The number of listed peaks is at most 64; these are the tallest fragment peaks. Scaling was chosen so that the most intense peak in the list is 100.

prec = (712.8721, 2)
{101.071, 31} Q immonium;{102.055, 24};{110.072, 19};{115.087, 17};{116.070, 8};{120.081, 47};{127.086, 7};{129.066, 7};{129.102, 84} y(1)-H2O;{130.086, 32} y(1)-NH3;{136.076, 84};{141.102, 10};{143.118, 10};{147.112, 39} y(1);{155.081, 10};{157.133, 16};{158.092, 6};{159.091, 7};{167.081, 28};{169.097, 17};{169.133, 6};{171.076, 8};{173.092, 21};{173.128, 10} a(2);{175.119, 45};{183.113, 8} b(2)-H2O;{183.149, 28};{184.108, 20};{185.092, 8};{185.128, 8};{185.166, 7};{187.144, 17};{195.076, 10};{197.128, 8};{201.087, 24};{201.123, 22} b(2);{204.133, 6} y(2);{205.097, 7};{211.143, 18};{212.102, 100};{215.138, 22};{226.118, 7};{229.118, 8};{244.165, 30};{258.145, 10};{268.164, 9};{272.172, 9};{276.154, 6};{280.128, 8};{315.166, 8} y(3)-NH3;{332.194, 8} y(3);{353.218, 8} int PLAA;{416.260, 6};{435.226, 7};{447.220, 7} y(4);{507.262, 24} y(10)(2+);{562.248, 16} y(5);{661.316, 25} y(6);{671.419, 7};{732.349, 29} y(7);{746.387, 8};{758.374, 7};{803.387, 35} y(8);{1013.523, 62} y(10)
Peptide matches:
- LSPNPLAAVDDQGK	almost certain, 99%
Chemical formula: C61H101N17O22
Source protein: Uncharacterized protein (PANT1444_LOCUS13056, A0A7S0EVN4)
Location: 58-71
Species: Phaeocystis antarctica
Measured neutral mass: 1423.730 Da
Order not fixed by the main ion series: L1-S2, P3-N4, P5-L6

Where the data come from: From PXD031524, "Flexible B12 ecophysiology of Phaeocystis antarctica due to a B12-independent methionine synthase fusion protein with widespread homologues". The sample was prepared from Phaeocystis antarctica. enzyme=trypsin. The peptides were measured on Q Exactive.